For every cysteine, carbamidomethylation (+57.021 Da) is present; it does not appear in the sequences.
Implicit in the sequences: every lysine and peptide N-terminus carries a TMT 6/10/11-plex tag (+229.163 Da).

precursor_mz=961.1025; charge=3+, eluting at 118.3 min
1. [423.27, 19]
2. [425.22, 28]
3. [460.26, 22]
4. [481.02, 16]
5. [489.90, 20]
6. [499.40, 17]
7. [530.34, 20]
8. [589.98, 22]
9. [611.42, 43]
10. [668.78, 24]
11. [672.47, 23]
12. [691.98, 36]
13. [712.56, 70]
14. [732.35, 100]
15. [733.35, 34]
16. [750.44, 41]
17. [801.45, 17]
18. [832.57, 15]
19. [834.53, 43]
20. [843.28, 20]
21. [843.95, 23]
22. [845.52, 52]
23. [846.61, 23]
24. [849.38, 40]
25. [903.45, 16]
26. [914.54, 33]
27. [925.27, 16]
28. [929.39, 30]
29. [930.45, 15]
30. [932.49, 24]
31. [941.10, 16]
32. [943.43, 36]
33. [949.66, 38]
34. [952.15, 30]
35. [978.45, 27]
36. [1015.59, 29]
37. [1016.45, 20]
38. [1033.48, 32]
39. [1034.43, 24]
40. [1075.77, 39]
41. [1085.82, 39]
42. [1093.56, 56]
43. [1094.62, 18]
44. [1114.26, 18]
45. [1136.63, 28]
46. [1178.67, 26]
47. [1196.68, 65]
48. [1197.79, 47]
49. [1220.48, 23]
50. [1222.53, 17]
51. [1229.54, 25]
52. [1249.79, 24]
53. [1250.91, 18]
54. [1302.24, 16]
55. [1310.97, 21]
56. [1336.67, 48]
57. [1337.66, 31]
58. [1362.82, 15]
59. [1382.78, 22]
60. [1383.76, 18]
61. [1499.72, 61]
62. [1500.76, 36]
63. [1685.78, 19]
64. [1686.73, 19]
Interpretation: GGSVSDLSTYWYNEDEHTWYSR (0.99)
Modified residues: only the fixed ones
Chemical formula: C126[13C]4H178N31[15N]O43
Mass error: +0.9 ppm
Matched intensity: 75%
Cleavages seen: 16 of 21
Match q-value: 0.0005
Source protein: CRE-TAG-53 protein (PAPYR_2922, A0ABQ8UND7)
Location: 273-294
Measured neutral mass: 2880.286 Da
Specificity: one end was not made by the enzyme
Residues whose order the peaks leave open: G1-V4, S5-D6, S21-R22
Interpreted peaks:
- 425.22: y3
- 611.42: y4
- 712.56: y5
- 849.38: y6
- 978.45: y7
- 489.90: y7(2+)
- 1093.56: y8
- 1222.53: y9
- 1336.67: y10
- 668.78: y10(2+)
- 1499.72: y11
- 750.44: y11(2+)
- 1685.78: y12
- 843.28: y12(2+)
- 925.27: y13(2+)
- 1075.77: y16(2+)
- 530.34: b4
- 732.35: b6
- 845.52: b7
- 423.27: b7(2+)
- 932.49: b8
- 1033.48: b9
- 1196.68: b10
- 1382.78: b11
- 691.98: b11(2+)
- 1085.82: b17(2+)
- 1229.54: b19(2+)
- 1310.97: b20(2+)
- 914.54: b8-H2O
- 1015.59: b9-H2O
- 1178.67: b10-H2O
- 943.43: b15-H2O(2+)
- 733.35: b6 M+1
- 846.61: b7 M+1
- 1016.45: b9-H2O M+1
- 1034.43: b9 M+1
- 1094.62: y8 M+1
- 1197.79: b10 M+1
- 1337.66: y10 M+1
- 1383.76: b11 M+1
- 1500.76: y11 M+1
- 1686.73: y12 M+1

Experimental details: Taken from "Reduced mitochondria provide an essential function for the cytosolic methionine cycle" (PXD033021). Organism of origin: Paratrimastix pyriformis. Conditions of this sample: material: cells; tmt channels: differential centrifugation subcellular fractions (LOPIT). For digestion, trypsin was used. The instrument in this experiment was Orbitrap Fusion; ions were fragmented by CID. Fragment masses are of low resolution, good to about 0.5 m/z.